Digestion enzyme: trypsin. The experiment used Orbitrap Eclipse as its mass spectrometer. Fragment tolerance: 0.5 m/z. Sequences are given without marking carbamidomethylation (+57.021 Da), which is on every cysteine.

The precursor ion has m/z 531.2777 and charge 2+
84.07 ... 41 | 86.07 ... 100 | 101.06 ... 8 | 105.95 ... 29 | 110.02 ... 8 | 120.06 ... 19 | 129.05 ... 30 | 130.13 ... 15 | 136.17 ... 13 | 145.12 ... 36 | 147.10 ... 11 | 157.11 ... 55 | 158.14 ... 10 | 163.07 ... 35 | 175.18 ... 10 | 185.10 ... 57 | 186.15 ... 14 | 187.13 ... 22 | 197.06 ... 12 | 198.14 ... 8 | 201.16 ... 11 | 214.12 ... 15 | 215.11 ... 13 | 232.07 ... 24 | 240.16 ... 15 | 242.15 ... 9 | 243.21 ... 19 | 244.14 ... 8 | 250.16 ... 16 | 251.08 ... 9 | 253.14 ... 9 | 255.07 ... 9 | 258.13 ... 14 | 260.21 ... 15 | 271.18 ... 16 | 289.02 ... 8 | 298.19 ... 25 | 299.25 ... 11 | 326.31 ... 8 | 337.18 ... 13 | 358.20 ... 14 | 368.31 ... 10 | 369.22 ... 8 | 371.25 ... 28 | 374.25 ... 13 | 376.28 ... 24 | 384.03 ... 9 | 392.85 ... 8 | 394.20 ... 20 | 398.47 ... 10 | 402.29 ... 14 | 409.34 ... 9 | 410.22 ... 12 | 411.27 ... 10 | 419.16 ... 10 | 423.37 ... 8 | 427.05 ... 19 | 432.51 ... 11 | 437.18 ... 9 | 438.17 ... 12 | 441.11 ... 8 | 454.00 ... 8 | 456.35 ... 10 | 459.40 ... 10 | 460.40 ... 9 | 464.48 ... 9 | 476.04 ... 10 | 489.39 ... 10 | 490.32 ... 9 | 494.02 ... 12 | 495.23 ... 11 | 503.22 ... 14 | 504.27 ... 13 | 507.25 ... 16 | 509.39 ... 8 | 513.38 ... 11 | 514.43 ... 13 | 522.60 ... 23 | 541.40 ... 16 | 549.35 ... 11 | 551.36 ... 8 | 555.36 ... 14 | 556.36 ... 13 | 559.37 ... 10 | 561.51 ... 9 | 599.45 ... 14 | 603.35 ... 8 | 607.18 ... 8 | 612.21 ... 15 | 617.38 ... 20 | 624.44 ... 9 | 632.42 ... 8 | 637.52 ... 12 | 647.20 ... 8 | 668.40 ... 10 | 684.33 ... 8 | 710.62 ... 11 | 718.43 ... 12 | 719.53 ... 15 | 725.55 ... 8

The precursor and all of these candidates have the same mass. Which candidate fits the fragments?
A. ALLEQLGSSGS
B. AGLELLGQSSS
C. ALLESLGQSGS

ALLEQLGSSGS, candidate A.

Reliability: very high
Annotation: {"86.07": "imm(L/I)", "105.95": "y1", "157.11": "a2", "163.07": "y2", "185.10": "b2", "232.07": "y3-H2O", "250.16": "y3", "298.19": "b3", "337.18": "y4", "394.20": "y5", "507.25": "y6", "555.36": "b5", "668.40": "b6", "725.55": "b7"}